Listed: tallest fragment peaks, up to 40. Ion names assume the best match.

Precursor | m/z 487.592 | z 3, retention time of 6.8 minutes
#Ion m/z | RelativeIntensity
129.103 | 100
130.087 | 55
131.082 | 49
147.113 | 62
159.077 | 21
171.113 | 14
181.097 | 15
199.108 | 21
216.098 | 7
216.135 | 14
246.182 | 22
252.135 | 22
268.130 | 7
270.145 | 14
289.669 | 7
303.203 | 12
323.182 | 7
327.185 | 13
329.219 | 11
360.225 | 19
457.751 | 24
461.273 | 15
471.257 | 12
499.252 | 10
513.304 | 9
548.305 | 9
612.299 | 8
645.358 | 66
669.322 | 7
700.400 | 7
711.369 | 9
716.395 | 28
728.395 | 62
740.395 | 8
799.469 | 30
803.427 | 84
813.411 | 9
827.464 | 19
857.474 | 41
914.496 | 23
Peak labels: y1 +K (147.11), y2 +V (246.18), y8 (857.47), b2 +SA (159.08), y1-H2O (129.10), y1-NH3 (130.09), a2 (131.08), internal PAGKEE (612.30)
Putative peptide: SAETSKPAGKEEVK
Assignment confidence: 0.90
Modified residues: none | Matched intensity: 37% | Cleavages seen: 4 of 13 | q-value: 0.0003 | Protein: Myosin light chain kinase, smooth muscle (Mylk, Q6PDN3) | Protein positions: 1078-1091 | Protein's organism: Mus musculus

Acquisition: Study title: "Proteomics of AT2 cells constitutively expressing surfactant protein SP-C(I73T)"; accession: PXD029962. This one is from Mus musculus. Peptides were generated by digestion with trypsin. Peptides were fragmented with HCD and the spectra were recorded on Q Exactive HF.